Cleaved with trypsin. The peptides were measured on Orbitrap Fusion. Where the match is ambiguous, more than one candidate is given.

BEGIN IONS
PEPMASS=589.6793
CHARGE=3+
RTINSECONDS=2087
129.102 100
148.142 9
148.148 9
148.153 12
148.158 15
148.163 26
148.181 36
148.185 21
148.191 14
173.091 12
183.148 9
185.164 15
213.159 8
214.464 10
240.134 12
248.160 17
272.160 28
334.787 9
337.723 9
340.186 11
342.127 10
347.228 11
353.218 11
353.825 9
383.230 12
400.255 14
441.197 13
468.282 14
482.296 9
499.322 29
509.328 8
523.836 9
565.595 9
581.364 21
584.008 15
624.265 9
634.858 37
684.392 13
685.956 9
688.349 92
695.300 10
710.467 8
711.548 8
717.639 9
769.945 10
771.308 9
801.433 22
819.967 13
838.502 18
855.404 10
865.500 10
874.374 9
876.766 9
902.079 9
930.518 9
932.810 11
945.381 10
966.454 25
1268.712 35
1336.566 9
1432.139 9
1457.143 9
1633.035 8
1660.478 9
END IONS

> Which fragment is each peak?
129.102,y1-H2O
248.160,y2
272.160,int. TAV
340.186,int. PLE
342.127,int. PED
347.228,y3
383.230,b4-NH3
400.255,b4
441.197,int. PEDV
468.282,int. PLEK
482.296,b5-NH3
499.322,b5
581.364,int. PLEKL
584.008,p-NH3³⁺
634.858,y11²⁺
684.392,y12²⁺
688.349,y6
801.433,y7
819.967,y15²⁺
838.502,b8
1268.712,y11

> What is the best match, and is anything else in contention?
KTAVVPLEKLPEDVTK
Est. probability: 0.99

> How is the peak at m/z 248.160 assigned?
Identity of m/z 248.160: y2 - the last 2 residues (TK), charge 1+.

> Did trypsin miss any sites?
Count: 2. Location: after K1 and K9.

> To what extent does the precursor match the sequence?
The theoretical value, m/z 589.6803, yields a relative error of -1.6 ppm.